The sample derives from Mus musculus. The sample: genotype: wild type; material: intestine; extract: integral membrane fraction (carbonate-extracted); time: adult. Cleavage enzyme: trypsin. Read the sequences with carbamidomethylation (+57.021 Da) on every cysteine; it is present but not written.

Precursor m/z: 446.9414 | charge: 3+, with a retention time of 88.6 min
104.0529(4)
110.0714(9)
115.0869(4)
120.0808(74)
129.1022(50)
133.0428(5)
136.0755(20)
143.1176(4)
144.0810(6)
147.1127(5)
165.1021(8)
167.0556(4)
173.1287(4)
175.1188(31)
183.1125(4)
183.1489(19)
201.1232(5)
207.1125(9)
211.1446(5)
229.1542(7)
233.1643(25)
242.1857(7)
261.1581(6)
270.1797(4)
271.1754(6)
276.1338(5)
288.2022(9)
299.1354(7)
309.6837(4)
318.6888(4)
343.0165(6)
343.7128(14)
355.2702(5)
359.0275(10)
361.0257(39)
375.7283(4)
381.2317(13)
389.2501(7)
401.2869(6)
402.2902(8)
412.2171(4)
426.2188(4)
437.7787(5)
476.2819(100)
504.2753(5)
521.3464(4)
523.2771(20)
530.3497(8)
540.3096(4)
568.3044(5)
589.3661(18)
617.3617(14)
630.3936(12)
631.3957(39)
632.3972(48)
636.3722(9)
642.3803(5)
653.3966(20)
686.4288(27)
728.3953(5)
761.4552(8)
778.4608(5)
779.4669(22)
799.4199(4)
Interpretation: IKLPSNPISTLR - near certain, 99%
Chemical formula: C60H107N17O17
Calculated monoisotopic mass: 1337.8031 Da
Error: -0.5 ppm
Bond coverage: 9 of 11
Protein: Sucrase-isomaltase, intestinal (Sis, F8VQM5)
Position in protein: 999-1010
Species: Mus musculus
Observed mass: 1337.802 Da
Order not shown by the fragments: I1-K2, P4-S5
Identified fragments: 175.1188 (y1), 242.1857 (b2), 270.1797 (b5²⁺), 271.1754 (y2-NH3), 288.2022 (y2), 299.1354 (PSN internal), 318.6888 (b6-NH3²⁺), 343.7128 (y6²⁺), 355.2702 (b3), 375.7283 (b7²⁺), 389.2501 (y3), 412.2171 (LPSN internal), 476.2819 (y4), 521.3464 (b5-H2O), 540.3096 (y10-H2O²⁺), 589.3661 (y5), 636.3722 (b6-NH3), 653.3966 (b6)